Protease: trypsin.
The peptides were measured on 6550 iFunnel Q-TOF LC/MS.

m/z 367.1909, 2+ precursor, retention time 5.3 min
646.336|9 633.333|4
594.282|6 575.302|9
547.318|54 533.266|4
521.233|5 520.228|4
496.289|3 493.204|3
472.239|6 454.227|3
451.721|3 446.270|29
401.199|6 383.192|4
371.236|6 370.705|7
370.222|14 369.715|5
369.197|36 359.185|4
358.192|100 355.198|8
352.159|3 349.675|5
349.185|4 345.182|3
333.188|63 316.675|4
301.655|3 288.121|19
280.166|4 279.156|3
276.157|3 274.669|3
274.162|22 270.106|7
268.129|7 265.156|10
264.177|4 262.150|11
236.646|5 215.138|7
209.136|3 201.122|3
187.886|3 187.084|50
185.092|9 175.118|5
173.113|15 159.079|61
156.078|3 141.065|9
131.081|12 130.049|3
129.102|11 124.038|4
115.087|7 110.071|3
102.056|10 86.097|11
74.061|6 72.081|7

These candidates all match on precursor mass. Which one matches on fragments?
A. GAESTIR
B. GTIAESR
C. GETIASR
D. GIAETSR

Choice C (GETIASR).

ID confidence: probable, 90%
Labelled peaks:
74.061  imm T
86.097  imm L/I
102.056  imm E
175.118  y(1)
215.138  int. TI
262.150  y(2)
265.156  y(5)-H2O++
270.106  b(3)-H2O
274.162  y(5)++
288.121  b(3)
333.188  y(3)
358.192  precursor-H2O++
383.192  b(4)-H2O
401.199  b(4)
446.270  y(4)
454.227  b(5)-H2O
472.239  b(5)
547.318  y(5)